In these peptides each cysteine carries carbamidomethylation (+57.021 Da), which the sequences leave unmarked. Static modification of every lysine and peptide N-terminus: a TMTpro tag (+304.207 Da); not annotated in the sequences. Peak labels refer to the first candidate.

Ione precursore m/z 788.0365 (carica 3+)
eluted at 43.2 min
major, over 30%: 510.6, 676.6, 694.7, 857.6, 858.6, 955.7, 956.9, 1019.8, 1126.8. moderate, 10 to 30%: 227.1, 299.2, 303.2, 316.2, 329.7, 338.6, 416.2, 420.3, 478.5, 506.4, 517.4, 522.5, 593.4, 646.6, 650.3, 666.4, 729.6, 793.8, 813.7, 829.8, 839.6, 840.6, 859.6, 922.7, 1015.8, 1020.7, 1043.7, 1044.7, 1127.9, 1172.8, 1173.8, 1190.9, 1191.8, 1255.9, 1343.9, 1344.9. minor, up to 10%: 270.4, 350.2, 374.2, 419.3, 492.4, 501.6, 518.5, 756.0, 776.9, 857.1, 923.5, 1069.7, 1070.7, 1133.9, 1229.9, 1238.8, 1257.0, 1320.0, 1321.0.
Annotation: y2 303.2; a2 478.5; y8-18(2+) 501.6; b2 506.4; y8(2+) 510.6; y4 517.4; y4 13C 518.5; b3 593.4; y5 646.6; b4-18 676.6; b4 694.7; y6 793.8; b5-18 839.6; b5-18 13C 840.6; b5 857.6; b5 13C 858.6; y7 922.7; y7 13C 923.5; y8 1019.8; y8 13C 1020.7; b6 1043.7; b6 13C 1044.7; y9 1133.9; b7 1172.8; b7 13C 1173.8; y10 1190.9; y10 13C 1191.8; b8 1229.9; y11 1320.0; y11 13C 1321.0; b9 1343.9; b9 13C 1344.9
First choice: NSSTYWEGNPEM(ox)ETLQR [high]
Chemical formula: C94[13C]7H153N25[15N]2O36S
Monoisotopic mass: 2361.0868 Da
Error: +0.4 ppm
Intensity explained: 62%
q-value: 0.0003
Source protein: Threonine--tRNA ligase 2, cytoplasmic (Tars3, Q8BLY2)
Organism: Mus musculus
Precursor neutral mass: 2361.088 Da

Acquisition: Organism: Mus musculus. Sample conditions: material: cerebellum; tmt mix: wild type and Fmr1 knockout. Proteins were digested with trypsin. Tandem mass spectra were obtained on Orbitrap Eclipse by means of HCD fragmentation. MS2 resolution: low (0.5 m/z tolerance).